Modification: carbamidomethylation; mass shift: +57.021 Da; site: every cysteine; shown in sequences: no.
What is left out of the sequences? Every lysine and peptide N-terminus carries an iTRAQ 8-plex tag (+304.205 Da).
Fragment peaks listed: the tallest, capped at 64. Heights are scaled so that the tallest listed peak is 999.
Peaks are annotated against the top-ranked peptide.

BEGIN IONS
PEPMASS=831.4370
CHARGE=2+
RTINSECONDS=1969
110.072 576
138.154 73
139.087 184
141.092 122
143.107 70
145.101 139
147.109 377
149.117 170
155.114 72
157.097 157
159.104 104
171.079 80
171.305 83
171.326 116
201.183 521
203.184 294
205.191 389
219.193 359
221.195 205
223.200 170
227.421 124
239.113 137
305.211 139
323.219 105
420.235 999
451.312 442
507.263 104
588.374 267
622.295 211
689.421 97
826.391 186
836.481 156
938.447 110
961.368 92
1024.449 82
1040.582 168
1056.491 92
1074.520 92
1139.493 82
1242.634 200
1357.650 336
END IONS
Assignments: {"420.235": "b(1)", "110.072": "Imm-H", "451.312": "y(1)", "588.374": "y(2)", "622.295": "b(3)", "1242.634": "y(8)", "826.391": "b(5)", "1040.582": "y(6)", "836.481": "y(4)", "305.211": "tag ion", "239.113": "internal-TH", "507.263": "b(2)", "689.421": "y(3)", "1056.491": "b(7)-H2O", "1074.520": "b(7)"}
ID: N(deam)SDGFFTHK
Assignment confidence: very high, 99%
Modifications: deamidation on N1; Molecular formula: C61[13C]14H112N18[15N]2O22; Theoretical neutral mass: 1660.8670 Da; Precursor error: -4.6 ppm; Share of listed intensity explained: 46%; Bond coverage: 7 of 8; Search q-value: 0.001; Observed mass: 1660.859 Da; Order taken from the database: G4-F5

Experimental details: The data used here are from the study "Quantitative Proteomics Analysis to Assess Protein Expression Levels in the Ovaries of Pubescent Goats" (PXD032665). The sample was obtained from Capra hircus. The digestion used trypsin. The spectra were recorded on Q Exactive HF.